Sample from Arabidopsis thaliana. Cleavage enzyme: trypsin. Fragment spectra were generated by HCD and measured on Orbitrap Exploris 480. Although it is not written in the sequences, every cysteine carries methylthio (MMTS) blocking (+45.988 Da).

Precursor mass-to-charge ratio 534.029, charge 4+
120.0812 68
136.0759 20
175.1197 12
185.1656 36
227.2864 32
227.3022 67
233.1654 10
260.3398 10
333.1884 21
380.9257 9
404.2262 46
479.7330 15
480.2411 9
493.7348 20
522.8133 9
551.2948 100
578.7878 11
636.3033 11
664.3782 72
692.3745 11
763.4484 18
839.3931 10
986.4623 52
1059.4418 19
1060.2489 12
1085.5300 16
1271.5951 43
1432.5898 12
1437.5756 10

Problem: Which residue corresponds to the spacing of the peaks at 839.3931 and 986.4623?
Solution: That is a gap of 147.0692, so it matches phenylalanine (F) (residue mass 147.0684).

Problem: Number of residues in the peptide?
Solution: 20 amino acid residues.

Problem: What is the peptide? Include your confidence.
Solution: VISSHGEEFVADVVLFATGR - 0.99

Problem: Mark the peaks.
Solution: 175.1197 = y_1 | 333.1884 = y_3 | 404.2262 = y_4 | 551.2948 = y_5 | 664.3782 = y_6 | 763.4484 = y_7 | 839.3931 = b_8 | 986.4623 = b_9 | 493.7348 = b_9 2+ | 1085.5300 = b_10 | 578.7878 = b_11 2+ | 1271.5951 = b_12 | 636.3033 = b_12 2+ | 185.1656 = a_2 | 120.0812 = immonium F

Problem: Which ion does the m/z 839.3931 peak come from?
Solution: m/z 839.3931 is identified as b_8, representing the first 8 residues (VISSHGEE), charge 1+.